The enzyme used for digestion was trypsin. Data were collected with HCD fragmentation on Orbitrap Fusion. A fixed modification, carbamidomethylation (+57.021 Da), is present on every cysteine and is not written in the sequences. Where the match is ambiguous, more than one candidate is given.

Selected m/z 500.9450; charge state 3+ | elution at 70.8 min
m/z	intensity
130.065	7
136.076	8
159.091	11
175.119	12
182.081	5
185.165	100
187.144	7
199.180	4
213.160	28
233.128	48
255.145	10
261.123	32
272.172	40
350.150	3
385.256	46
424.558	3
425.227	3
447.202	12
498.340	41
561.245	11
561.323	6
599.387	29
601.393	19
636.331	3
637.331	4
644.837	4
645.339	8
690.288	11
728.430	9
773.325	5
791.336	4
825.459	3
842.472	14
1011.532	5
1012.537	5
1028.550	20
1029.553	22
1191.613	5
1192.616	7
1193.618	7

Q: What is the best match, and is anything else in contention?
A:
1. VIPYWNETILPR [99%]

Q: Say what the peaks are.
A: imm Y at 136.08; imm W at 159.09; y1 at 175.12; a2 at 185.17; b2 at 213.16; int. PY-CO at 233.13; y2-NH3 at 255.15; int. PY at 261.12; y2 at 272.17; int. YW at 350.15; y3 at 385.26; int. PYW at 447.20; y4 at 498.34; int. PYWN at 561.25; y5 at 599.39; y10^2+ at 644.84; int. PYWNE at 690.29; y6 at 728.43; int. PYWNET at 791.34; y7 at 842.47; y8-NH3 at 1011.53; y8-NH3 isotope at 1012.54; y8 at 1028.55; y8 isotope at 1029.55; y9 at 1191.61; y9 isotope at 1192.62; y9 2nd isotope at 1193.62

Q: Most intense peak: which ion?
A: That's a2 at m/z 185.165, in other words the first 2 residues (VI), charge 1+, minus CO.

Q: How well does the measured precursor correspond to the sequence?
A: m/z calculated: 500.9452. Resulting error: -0.3 ppm.

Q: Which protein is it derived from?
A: 2,3-bisphosphoglycerate-dependent phosphoglycerate mutase (gpmA, P62709), residues 161 to 172.

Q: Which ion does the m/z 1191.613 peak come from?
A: The ion at m/z 1191.613 is y9, corresponding to the last 9 residues (YWNETILPR), charge 1+.